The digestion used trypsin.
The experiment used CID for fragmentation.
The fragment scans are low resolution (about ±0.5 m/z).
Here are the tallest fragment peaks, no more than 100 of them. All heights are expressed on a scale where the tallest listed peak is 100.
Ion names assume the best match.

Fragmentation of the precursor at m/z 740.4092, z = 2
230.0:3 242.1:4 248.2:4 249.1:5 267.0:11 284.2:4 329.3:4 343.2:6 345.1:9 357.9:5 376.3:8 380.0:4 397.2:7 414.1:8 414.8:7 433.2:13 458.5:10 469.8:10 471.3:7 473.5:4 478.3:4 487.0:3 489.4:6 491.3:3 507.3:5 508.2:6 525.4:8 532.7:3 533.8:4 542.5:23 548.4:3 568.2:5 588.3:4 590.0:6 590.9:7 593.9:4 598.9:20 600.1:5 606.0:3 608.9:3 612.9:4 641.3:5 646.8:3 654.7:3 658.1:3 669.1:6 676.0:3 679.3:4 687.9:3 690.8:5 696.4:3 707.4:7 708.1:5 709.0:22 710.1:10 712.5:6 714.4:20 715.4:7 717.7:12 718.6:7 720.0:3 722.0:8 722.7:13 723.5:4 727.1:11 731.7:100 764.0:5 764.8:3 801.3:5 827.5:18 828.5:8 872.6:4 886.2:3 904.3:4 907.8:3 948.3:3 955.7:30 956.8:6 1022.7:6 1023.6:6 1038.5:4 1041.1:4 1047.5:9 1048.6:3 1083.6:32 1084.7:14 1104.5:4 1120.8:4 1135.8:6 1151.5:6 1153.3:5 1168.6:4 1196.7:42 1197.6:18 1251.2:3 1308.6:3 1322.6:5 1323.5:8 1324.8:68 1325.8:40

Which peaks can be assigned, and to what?
y2 +QH 284.2 | y3 +L 397.2 | y4 +Q 525.4 | b1 +(tmt)-L 343.2 | b2 +Q 471.3 | b4 +EN 714.4 | b5 +L 827.5 | b6 +Q 955.7 | b7 +Q 1083.6 | b8 +L 1196.7 | b9 +Q 1324.8 | y2-NH3 267.0 | y4-H2O 507.3 | y4-NH3 508.2 | b4-H2O 696.4 | precursor-H2O^2 731.7 | b4+i 715.4 | b5+i 828.5 | b6+i 956.8 | b7+i 1084.7 | b8+i 1197.6 | b9+i 1325.8

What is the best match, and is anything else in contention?
(tmt)-LQENLQQLQH
Est. probability: 0.99

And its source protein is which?
Syntaxin-12 (STX12, Q86Y82), residues 59 to 68.

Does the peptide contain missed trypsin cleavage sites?
None were missed.